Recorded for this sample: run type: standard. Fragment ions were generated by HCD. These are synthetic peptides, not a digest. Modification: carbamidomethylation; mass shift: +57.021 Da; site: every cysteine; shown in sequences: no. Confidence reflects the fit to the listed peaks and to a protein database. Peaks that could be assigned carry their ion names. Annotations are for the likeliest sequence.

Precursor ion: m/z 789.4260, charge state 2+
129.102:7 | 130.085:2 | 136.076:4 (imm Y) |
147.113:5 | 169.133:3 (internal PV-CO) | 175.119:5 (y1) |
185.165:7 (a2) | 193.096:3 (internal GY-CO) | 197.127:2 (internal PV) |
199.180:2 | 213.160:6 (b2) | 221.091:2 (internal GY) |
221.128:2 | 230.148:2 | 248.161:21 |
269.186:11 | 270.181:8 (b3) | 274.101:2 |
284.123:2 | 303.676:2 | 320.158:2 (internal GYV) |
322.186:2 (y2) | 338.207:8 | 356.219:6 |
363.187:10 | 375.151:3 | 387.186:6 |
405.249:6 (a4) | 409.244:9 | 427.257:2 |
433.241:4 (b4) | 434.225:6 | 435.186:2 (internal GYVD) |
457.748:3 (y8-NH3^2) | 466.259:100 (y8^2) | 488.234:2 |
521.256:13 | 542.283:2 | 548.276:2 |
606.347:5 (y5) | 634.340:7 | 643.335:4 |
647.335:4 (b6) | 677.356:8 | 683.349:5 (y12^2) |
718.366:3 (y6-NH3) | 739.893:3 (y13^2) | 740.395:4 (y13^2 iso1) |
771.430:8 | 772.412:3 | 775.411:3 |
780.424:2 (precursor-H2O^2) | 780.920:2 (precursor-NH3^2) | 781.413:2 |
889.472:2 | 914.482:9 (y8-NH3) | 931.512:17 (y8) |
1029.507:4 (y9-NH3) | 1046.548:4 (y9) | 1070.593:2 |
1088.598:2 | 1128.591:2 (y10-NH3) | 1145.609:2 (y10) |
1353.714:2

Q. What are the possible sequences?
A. VLGYVDPVEAGRFR, high

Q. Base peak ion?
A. m/z 466.259 represents y8^2, namely the last 8 residues (PVEAGRFR), charge 2+.

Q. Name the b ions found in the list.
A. b2, b3, b4 and b6.